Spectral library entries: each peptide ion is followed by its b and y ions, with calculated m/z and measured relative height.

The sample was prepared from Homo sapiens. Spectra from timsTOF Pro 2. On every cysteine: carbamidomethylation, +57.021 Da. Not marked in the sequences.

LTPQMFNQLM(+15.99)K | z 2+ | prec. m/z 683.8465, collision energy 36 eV
215.14	66	b2+
294.15	28	y2+
407.23	39	y3+
440.25	65	b4+
535.29	47	y4+
571.29	48	b5+
649.33	40	y5+
718.36	47	b6+
796.40	100	y6+
832.40	10	b7+
927.44	86	y7+
1055.50	45	y8+
1152.55	20	y9+

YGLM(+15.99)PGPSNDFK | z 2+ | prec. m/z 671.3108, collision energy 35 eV
481.21	64	b4+
707.34	50	y6+
861.41	100	y8+
1008.45	61	y9+
1048.44	31	b10+
1178.55	34	y11+

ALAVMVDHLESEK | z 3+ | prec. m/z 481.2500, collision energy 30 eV
303.16	94	y5++
371.69	80	y6++
429.20	64	y7++
492.23	51	y4+
544.26	13	y9++
593.79	84	y10++
605.31	100	y5+
629.31	70	y11++
648.32	62	b12++
742.37	82	y6+
837.43	57	b8+
857.40	46	y7+
956.47	80	y8+
1087.51	56	y9+

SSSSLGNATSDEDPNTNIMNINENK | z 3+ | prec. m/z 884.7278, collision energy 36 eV
462.22	96	b5+
519.24	47	b6+
617.33	47	y5+
701.34	16	y12++
704.32	28	b8+
731.37	55	y6+
758.86	67	y13++
862.41	69	y7+
892.40	42	b10+
974.93	18	y17++
975.49	28	y8+
1067.47	100	y19++

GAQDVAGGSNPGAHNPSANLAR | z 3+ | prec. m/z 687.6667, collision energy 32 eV
246.16	8	y2+
257.12	20	b3+
359.24	6	y3+
372.15	40	b4+
471.22	37	b5+
473.28	7	y4+
490.26	7	y9++
542.26	23	b6+
544.32	5	y5+
599.28	11	b7+
602.81	22	y12++
610.28	10	b14++
631.35	12	y6+
656.30	12	b8+
659.83	18	y13++
667.30	9	b15++
703.35	10	y14++
728.40	26	y7+
731.86	11	y15++
760.37	60	y16++
795.89	100	y17++
842.45	16	y8+
845.42	27	y18++
857.37	6	b10+
902.94	30	y19++
908.42	7	b20++
966.97	7	y20++
979.51	9	y9+
1011.45	5	b12+
1050.54	4	y10+
1107.57	6	y11+
1204.62	6	y12+

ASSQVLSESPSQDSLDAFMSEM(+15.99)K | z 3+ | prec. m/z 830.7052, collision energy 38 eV
473.24	65	b5+
510.22	100	y4+
586.32	45	b6+
641.26	48	y5+
788.33	64	y6+
801.34	93	y14++
802.39	8	b8+
859.37	67	y7+
952.90	68	y17++
974.40	54	y8+
1009.44	38	y18++
1087.48	70	y9+

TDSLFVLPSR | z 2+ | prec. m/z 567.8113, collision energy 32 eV
217.08	20	b2+
262.15	30	y2+
304.11	32	b3+
359.20	28	y3+
417.20	21	b4+
472.29	63	y4+
564.27	30	b5+
571.36	38	y5+
663.33	17	b6+
718.42	100	y6+
831.51	19	y7+
918.54	10	y8+
1033.57	6	y9+